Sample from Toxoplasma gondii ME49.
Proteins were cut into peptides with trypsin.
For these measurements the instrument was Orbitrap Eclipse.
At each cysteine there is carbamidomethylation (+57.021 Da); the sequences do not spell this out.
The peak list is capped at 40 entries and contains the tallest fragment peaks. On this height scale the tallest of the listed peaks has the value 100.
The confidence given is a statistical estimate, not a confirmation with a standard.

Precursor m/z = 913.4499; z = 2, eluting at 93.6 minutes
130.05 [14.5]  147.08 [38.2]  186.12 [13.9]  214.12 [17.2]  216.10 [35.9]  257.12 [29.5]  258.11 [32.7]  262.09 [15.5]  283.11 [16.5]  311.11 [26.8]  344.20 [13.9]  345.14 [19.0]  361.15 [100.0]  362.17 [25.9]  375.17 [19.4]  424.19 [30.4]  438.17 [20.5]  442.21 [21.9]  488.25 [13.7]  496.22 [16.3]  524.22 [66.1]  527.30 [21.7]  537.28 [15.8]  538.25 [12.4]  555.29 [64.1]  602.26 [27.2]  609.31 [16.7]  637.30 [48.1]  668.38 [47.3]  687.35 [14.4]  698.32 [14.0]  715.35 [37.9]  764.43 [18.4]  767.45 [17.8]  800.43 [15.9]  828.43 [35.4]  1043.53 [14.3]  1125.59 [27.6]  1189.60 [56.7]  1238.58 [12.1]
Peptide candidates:
1. NVM(+15.99)YLPSGVNM(+15.99)LLSQQ: probable, 90%
Mods: oxidation on M3 and oxidation on M11 | Calculated monoisotopic mass: 1824.8750 Da | Precursor mass error: +5.6 ppm | Intensity explained: 55% | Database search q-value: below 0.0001 | Protein: Prohibitin (TGME49_243950, A0A125YRG3) | Residues the ladder does not order: N1-V2, P6-L13, S14-Q15
Annotated peaks: y1-NH3 at 130.05, y1 at 147.08, a2 at 186.12, b2 at 214.12, y2-H2O at 257.12, y2-NH3 at 258.11, y3-NH3 at 345.14, b3 at 361.15, y3 at 362.17, internal-NM(+15.99)L at 375.17, internal-M(+15.99)YL at 424.19, internal-NM(+15.99)LL at 488.25, a4 at 496.22, b4 at 524.22, internal-PSGVNM(+15.99) at 602.26, a5 at 609.31, b5 at 637.30, y11-CH4SO at 1125.59, y11 at 1189.60